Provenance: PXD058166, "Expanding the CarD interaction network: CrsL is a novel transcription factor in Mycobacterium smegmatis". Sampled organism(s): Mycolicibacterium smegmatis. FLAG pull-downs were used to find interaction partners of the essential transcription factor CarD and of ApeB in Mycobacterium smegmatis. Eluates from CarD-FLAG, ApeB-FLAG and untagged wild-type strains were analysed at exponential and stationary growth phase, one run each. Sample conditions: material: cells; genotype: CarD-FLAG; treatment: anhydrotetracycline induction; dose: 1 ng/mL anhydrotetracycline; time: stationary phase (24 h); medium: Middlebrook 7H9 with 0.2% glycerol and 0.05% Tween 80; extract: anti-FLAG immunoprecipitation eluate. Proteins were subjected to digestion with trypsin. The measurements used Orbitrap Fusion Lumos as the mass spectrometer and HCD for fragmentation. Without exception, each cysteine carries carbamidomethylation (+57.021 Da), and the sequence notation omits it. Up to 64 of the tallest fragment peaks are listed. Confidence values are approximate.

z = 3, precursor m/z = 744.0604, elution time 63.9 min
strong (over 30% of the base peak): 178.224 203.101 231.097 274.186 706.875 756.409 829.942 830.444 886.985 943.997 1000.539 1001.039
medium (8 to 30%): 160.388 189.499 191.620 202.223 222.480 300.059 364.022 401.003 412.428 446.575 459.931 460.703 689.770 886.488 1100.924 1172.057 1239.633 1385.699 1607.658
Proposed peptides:
  TELDLFVSPLGRVEGDLDVR, probable
Modifications: none
Formula: C98H160N26O33
Precursor mass error: -2.1 ppm
Explained intensity: 64%
Protein match: Hydrogenase-2, large subunit (hybC, A0QUM7)
Species: Mycolicibacterium smegmatis
Order taken from the database: T1-E2, S8-D18, V19-R20
Peak identities:
* 203.101 = a2
* 231.097 = b2
* 274.186 = y2
* 706.875 = y13^2
* 756.409 = y14^2
* 829.942 = y15^2
* 830.444 = y15^2 iso1
* 886.488 = y16^2
* 886.985 = y16^2 iso1
* 943.997 = y17^2
* 1000.539 = y18^2
* 1001.039 = y18^2 iso1